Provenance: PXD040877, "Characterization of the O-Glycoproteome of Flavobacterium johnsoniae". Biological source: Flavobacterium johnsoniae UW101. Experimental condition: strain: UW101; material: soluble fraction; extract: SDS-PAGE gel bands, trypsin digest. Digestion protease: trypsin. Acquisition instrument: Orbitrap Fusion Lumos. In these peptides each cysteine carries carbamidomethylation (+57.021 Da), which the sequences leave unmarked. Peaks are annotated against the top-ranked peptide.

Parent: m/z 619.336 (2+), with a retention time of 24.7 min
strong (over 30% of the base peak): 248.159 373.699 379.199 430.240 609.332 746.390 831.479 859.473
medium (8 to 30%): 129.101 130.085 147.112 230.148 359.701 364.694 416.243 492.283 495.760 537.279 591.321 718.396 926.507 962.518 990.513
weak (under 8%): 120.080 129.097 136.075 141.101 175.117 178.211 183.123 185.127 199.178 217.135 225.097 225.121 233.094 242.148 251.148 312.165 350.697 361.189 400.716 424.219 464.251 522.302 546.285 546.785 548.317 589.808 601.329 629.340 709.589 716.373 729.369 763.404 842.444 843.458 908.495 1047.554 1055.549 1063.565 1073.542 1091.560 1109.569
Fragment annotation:
147.112  y1 +K
248.159  y2 +T
379.199  y3 +M
492.283  y4 +I
629.340  y5 +H
716.373  y6 +S
926.507  y8 +PI
1055.549  y9 +E
183.123  b1 +(+26)-R
312.165  b2 +E
522.302  b4 +PI
609.332  b5 +S
746.390  b6 +H
373.699  b6²⁺
859.473  b7 +I
430.240  b7²⁺
990.513  b8 +M
495.760  b8²⁺
1091.560  b9 +T
546.285  b9²⁺
129.101  y1-H2O
130.085  y1-NH3
230.148  y2-H2O
361.189  y3-H2O
908.495  y8-H2O
591.321  b5-H2O
729.369  b6-NH3
364.694  b6-H2O²⁺
842.444  b7-NH3
1073.542  b9-H2O
537.279  b9-H2O²⁺
718.396  a6
831.479  a7
962.518  a8
1063.565  a9
225.097  int SH
233.094  int MT
251.148  int HI
548.317  int PISHI
546.785  b9²⁺ isotope
Shortlist: {"(+26)-REPISHIMTK": "fairly high, 85%"}
Modified residues: an acetaldehyde adduct on the N-terminus; Theoretical neutral mass: 1236.6649 Da; Bond coverage: 8 of 9; Neutral mass: 1236.657 Da; Order not fixed by the main ion series: P3-I4